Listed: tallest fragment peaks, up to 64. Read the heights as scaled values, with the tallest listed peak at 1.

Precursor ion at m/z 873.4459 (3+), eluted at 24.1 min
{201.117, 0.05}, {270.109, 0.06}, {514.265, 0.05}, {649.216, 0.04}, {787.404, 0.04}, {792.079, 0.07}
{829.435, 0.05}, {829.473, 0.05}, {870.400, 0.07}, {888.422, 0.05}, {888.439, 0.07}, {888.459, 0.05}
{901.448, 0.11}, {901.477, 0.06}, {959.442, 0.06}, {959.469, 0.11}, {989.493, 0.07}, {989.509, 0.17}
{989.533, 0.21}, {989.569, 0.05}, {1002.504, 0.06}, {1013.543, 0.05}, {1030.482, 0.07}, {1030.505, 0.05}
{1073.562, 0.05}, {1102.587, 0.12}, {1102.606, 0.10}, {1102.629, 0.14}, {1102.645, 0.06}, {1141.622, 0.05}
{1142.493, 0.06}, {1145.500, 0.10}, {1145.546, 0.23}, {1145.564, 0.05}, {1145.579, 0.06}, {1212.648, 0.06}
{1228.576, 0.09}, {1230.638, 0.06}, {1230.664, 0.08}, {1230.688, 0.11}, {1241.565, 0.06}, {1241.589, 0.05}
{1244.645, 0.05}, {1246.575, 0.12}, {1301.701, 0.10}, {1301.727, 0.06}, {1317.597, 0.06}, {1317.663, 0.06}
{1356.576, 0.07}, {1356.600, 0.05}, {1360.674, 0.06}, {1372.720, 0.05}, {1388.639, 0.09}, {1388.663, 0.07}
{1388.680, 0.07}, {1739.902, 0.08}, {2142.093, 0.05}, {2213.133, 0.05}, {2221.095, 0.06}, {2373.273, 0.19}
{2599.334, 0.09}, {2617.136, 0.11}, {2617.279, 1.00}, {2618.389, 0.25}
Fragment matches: {"y(7)": 888.459, "y(8) +T": 989.509, "y(9) +I": 1102.606, "y(10) +Q": 1230.664, "y(11) +A": 1301.701, "y(12) +A": 1372.720, "y(21)+++": 792.079, "b(4)": 514.265, "b(6) +SW": 787.404, "b(7) +T": 888.422, "b(8) +A": 959.469, "b(9) +A": 1030.505, "b(10) +D": 1145.500, "b(11) +T": 1246.575, "b(12) +A": 1317.597, "b(13) +A": 1388.639, "y(10)-H2O": 1212.648, "b(7)-H2O": 870.400, "b(11)-H2O": 1228.576, "a(9)": 1002.504}
Best candidate: EDLRSWTAADTAAQITQRKWEAA [near certain, 99%]
Mods: none
From protein: HLA class I histocompatibility antigen, B alpha chain (HLA-B, P01889)
Location: 152-174
Organism: Homo sapiens
Neutral mass: 2617.316 Da
Residues whose order the peaks leave open: E1-D2, L3-R4, S5-W6, Q17-A23

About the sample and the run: organism=Homo sapiens. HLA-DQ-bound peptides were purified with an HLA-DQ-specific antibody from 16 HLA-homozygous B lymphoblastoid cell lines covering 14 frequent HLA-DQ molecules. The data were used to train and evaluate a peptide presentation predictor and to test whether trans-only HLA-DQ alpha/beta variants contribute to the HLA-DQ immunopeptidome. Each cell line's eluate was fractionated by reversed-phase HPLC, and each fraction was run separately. Sample conditions: run type: fraction series; strain: IHW09060; material: HLA-homozygous B lymphoblastoid cells; medium: RPMI with 15% fetal bovine serum and sodium pyruvate; extract: HLA-DQ-bound peptides (SPVL3 antibody affinity eluate); fraction: RP-HPLC fraction 22. The experiment did not involve protease digestion of the sample. Analysis was carried out on TripleTOF 5600.